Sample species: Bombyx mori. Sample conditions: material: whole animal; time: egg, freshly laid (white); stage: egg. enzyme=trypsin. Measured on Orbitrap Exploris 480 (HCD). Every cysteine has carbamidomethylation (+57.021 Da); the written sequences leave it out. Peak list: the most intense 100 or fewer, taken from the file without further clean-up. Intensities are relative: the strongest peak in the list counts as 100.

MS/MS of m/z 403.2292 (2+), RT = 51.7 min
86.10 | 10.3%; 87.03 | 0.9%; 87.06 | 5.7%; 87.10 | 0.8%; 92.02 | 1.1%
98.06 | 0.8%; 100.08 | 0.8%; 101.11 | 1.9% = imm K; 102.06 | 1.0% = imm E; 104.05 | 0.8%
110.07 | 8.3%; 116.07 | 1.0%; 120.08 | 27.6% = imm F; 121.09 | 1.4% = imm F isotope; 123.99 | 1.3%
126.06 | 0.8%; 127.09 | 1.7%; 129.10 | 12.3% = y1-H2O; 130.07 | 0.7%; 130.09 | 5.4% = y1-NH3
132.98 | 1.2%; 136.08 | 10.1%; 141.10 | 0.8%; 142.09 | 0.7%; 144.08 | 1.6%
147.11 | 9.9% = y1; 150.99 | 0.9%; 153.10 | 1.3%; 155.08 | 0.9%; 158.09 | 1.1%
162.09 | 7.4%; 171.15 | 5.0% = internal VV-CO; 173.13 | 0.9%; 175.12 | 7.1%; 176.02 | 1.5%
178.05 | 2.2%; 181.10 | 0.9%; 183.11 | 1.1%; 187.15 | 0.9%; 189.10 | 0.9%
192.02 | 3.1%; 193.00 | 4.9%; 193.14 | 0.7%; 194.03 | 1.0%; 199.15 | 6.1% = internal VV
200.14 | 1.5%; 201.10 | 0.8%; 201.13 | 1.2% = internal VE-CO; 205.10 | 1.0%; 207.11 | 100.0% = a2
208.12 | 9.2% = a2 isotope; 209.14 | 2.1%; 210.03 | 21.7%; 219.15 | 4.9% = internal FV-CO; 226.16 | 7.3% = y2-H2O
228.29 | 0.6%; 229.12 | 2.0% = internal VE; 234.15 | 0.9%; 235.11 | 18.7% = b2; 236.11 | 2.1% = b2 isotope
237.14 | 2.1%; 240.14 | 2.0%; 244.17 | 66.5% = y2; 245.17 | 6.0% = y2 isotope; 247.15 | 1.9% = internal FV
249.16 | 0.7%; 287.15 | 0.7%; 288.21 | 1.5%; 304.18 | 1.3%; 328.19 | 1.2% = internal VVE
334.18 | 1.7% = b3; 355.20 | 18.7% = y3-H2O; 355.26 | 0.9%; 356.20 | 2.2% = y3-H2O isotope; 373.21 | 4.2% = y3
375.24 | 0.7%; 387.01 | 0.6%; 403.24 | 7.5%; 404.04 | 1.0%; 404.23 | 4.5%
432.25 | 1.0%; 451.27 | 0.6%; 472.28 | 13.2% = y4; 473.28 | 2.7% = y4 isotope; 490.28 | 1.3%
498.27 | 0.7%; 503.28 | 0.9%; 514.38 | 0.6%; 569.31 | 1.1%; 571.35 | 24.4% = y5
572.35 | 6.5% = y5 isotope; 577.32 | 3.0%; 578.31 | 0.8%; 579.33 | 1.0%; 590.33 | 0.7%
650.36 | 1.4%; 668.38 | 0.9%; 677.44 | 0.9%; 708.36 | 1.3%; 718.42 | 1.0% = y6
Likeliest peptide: SFVVEPK (prob. 99%)
Molecular formula: C38H60N8O11
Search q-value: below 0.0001
Protein's organism: Bombyx mori
Measured neutral mass: 804.444 Da
Stretches of unproven order: none